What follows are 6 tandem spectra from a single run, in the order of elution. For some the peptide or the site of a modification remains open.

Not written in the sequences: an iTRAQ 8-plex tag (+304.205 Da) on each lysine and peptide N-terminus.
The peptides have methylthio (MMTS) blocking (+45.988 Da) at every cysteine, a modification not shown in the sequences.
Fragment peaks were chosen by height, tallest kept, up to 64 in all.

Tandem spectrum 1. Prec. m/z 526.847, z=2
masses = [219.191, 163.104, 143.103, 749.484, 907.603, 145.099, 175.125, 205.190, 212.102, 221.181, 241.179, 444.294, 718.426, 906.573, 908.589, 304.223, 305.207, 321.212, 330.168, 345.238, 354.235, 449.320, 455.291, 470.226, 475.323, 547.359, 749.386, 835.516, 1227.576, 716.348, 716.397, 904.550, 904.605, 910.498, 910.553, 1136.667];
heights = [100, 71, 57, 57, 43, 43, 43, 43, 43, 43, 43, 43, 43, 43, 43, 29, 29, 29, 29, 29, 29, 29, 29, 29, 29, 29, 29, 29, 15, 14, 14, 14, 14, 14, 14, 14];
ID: not identified

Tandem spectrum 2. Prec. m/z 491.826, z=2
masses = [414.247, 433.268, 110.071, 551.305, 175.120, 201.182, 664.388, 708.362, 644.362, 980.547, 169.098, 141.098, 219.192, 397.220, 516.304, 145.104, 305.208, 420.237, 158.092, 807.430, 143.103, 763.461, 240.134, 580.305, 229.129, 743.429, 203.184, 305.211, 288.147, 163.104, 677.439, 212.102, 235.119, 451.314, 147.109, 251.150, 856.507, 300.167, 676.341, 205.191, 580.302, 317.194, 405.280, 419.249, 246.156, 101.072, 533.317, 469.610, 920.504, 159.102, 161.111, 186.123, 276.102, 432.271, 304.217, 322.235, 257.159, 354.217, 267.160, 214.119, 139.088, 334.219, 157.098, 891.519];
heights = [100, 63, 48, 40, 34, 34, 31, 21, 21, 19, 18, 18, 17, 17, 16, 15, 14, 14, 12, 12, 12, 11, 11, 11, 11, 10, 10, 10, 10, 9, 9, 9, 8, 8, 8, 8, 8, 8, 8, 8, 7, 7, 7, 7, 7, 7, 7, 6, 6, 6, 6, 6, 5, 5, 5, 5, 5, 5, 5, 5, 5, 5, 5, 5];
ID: not identified

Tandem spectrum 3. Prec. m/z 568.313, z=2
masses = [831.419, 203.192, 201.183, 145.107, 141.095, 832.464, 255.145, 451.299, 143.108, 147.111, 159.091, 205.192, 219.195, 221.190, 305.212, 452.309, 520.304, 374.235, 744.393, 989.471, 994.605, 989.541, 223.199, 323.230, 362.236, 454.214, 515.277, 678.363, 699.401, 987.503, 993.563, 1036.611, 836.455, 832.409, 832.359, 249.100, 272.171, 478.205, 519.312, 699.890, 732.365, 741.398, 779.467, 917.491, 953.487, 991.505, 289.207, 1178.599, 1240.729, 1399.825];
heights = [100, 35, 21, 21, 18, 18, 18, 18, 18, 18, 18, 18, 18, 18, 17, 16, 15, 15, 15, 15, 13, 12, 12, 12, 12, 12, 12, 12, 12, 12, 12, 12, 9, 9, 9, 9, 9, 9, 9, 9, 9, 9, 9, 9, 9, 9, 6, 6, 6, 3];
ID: SQTGWPR
Probability correct: 80%
Competing matches: something unlisted - 20%
Fragment assignments: {"y2-NH3": 255.145, "imm(W)": 159.091, "whole tag": 305.212, "b2": 520.304, "y6": 744.393, "y4": 515.277, "b4": 678.363, "y2": 272.171}

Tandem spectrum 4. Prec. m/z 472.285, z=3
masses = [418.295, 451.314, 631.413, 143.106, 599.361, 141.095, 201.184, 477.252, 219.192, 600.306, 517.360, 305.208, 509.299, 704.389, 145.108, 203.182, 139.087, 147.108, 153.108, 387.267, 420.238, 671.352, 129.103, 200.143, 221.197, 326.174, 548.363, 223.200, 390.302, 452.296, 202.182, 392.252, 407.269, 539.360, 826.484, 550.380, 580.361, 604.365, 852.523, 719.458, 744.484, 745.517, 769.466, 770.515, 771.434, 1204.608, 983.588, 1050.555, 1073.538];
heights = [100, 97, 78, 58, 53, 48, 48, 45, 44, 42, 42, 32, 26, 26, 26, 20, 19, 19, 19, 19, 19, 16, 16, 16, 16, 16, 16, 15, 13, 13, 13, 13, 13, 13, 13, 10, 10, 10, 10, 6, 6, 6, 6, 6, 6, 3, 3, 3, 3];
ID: IVNLACK
Probability correct: 90%
Intensity explained: 36%
Fragment assignments: {"b1": 418.295, "y1": 451.314, "b3": 631.413, "y2": 600.306, "b2": 517.360, "whole tag": 305.208, "y3": 671.352, "a1": 390.302, "b4": 744.484}

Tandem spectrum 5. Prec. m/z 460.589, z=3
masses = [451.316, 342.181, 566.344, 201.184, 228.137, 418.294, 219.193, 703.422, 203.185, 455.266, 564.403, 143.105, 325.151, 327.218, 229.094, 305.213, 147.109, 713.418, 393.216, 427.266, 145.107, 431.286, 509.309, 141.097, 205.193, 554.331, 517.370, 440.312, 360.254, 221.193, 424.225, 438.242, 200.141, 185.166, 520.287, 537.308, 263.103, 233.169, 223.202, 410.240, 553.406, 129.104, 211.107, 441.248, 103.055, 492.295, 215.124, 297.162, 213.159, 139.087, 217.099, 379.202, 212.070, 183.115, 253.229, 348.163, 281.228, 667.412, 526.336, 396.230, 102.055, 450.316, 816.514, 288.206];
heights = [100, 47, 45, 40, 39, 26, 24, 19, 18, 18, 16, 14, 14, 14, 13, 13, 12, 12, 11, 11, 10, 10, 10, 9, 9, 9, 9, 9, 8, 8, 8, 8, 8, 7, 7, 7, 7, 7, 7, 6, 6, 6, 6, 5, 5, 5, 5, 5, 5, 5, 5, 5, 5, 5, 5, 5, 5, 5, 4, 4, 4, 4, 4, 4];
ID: no reliable match

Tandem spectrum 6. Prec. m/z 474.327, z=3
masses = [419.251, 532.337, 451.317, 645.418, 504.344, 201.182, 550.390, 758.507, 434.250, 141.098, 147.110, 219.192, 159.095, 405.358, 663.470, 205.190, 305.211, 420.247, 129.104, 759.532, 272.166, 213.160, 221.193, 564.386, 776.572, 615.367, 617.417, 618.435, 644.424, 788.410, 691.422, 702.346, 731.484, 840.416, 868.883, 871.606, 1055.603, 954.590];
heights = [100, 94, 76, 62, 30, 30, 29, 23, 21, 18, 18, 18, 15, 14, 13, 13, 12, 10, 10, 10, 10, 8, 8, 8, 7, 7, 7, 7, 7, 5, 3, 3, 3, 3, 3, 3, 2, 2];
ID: NLILLVK
Probability correct: 90%
Intensity explained: 66%
Fragment assignments: {"b1": 419.251, "b2": 532.337, "y1": 451.317, "b3": 645.418, "a2": 504.344, "y2": 550.390, "b4": 758.507, "y3": 663.470, "whole tag": 305.211, "y4-NH3": 759.532, "internal-LV": 213.160, "a3": 617.417, "b5": 871.606}

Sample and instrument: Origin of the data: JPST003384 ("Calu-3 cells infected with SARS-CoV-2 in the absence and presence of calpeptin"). Sample origin: Homo sapiens. Sample conditions: strain: Calu-3; material: cells. Digestion enzyme: trypsin. The experiment used TripleTOF 5600 as its mass spectrometer.